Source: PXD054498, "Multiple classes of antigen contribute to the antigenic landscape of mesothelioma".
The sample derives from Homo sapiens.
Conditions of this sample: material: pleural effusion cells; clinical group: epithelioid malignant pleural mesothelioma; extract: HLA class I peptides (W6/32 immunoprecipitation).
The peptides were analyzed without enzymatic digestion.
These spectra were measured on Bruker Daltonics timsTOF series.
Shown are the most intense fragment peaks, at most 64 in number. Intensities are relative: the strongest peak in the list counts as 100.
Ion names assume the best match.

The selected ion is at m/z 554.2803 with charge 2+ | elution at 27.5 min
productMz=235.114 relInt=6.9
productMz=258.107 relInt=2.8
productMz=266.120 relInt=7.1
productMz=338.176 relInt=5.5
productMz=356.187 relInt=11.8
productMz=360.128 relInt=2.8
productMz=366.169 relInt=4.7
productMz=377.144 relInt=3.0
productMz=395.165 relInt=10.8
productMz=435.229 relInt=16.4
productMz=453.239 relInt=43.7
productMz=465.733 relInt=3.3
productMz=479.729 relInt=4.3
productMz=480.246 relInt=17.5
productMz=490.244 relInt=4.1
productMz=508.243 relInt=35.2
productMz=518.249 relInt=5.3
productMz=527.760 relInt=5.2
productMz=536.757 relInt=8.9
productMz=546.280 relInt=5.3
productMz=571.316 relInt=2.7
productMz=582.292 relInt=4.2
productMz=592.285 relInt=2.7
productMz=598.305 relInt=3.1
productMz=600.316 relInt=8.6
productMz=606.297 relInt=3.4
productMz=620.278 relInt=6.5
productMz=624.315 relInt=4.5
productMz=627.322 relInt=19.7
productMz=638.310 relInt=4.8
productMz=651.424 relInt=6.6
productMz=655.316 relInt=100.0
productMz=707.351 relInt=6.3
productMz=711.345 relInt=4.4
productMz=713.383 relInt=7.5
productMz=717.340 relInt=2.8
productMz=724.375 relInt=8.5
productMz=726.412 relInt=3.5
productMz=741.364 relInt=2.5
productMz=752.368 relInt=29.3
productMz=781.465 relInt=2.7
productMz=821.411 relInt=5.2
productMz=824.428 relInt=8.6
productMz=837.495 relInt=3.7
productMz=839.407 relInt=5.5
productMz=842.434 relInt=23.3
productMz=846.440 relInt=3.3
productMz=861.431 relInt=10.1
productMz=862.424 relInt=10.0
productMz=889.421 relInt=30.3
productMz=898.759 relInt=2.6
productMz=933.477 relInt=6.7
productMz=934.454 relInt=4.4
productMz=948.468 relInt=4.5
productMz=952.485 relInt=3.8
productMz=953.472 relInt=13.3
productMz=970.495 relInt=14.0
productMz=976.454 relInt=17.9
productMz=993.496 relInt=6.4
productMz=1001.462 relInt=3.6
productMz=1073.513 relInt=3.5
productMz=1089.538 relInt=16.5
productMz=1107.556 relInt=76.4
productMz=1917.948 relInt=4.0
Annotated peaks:
356.187: y3
453.239: y4
600.316: y5
713.383: y6
842.434: y7
970.495: y8
266.120: b2
395.165: b3
508.243: b4
655.316: b5
752.368: b6
889.421: b7
976.454: b8
338.176: y3-H2O
435.229: y4-H2O
582.292: y5-H2O
824.428: y7-H2O
952.485: y8-H2O
953.472: y8-NH3
377.144: b3-H2O
490.244: b4-H2O
479.729: b8-H2O²⁺
480.246: a4
627.322: a5
724.375: a6
861.431: a7
948.468: a8
1107.556: prec
235.114: internal-PH
258.107: internal-QE
518.249: internal-QELF
862.424: a7+i
Possible peptides: {"HQELFPHSL": "99%"}
Mods: none
Elemental formula: C51H74N14O14
Precursor error: -4.4 ppm
Bonds covered: 8 of 8
Source protein: DNA-directed RNA polymerase I subunit RPA2 (POLR1B, Q9H9Y6)
Protein positions: 658-666
Organism: Homo sapiens